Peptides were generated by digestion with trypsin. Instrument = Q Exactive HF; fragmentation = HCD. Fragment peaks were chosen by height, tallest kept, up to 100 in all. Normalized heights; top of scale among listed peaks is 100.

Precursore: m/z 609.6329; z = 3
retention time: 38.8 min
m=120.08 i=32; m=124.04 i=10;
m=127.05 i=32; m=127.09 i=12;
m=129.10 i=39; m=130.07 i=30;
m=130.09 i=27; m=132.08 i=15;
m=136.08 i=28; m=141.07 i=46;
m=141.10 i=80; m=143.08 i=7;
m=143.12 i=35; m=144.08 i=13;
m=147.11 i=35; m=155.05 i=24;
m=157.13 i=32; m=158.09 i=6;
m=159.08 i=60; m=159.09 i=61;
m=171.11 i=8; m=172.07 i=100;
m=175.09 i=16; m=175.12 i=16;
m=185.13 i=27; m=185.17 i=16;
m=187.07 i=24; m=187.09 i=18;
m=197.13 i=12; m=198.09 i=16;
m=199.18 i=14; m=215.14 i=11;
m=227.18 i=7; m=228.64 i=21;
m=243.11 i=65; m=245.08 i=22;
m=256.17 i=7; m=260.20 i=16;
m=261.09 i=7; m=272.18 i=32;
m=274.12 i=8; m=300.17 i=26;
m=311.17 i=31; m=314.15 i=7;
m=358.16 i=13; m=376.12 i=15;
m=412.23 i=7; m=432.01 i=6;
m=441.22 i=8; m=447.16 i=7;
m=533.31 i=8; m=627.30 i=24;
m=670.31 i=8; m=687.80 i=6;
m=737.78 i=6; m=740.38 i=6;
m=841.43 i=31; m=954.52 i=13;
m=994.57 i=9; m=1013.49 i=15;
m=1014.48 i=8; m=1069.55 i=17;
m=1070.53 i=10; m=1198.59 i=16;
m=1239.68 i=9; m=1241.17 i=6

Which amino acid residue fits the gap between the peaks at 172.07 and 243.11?
Gap: 71.04 | Match: alanine (A) | Residue mass: 71.04

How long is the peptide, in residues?
It contains 16 residues.

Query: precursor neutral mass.
First m/z − 1.00728, then × 3: 1825.877 Da.

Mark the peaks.
175.12 (y1) | 441.22 (y3) | 627.30 (y4) | 314.15 (y4(2+)) | 740.38 (y5) | 841.43 (y6) | 954.52 (y7) | 1069.55 (y8) | 1198.59 (y9) | 172.07 (b2) | 243.11 (b3) | 158.09 (y1-17) | 155.05 (b2-17) | 144.08 (a2) | 256.17 (internal AIA) | 274.12 (internal AAM) | 358.16 (internal EDI) | 447.16 (internal AMED) | 159.09 (Imm-W)

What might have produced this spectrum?
#1 GNAIAAMEDITLWHER	99%

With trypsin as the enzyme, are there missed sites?
Missed cleavages: none.